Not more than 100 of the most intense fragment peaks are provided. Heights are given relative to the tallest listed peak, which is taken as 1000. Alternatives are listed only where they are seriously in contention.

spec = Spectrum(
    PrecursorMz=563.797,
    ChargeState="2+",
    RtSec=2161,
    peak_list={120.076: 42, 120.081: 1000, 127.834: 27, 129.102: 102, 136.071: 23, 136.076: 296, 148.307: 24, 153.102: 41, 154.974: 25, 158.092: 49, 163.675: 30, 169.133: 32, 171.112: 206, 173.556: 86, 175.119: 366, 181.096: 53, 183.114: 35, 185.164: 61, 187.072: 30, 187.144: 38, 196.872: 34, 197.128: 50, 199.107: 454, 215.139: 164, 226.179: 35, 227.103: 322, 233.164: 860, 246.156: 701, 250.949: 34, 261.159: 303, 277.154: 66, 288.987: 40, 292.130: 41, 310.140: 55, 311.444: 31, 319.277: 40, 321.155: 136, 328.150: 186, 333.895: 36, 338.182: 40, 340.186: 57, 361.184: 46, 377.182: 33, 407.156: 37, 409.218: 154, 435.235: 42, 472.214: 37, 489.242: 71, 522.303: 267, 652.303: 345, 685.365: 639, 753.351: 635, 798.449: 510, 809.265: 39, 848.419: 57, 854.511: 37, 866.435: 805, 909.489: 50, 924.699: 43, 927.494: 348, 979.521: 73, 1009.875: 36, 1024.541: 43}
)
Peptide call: FLLTYQDAR
Confidence: very high
Modifications: none
Share of listed intensity explained: 57%
Bonds covered: 8 of 8
Observed mass: 1125.579 Da
Order not shown by the fragments: none
Fragment matches: y1 at 175.119 | y2 at 246.156 | y3 at 361.184 | y4 at 489.242 | y5 at 652.303 | y6 at 753.351 | y6^2 at 377.182 | y7 at 866.435 | y8 at 979.521 | b2 at 261.159 | y1-17 at 158.092 | y4-17 at 472.214 | y7-18 at 848.419 | a2 at 233.164 | int DA at 187.072 | int LT-28 at 187.144 | int LT-18 at 197.128 | int LT at 215.139 | int YQ at 292.130 | int YQD at 407.156 | imm(F) at 120.081 | imm(Y) at 136.076

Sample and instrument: Protease: trypsin. Which instrument? Orbitrap Fusion.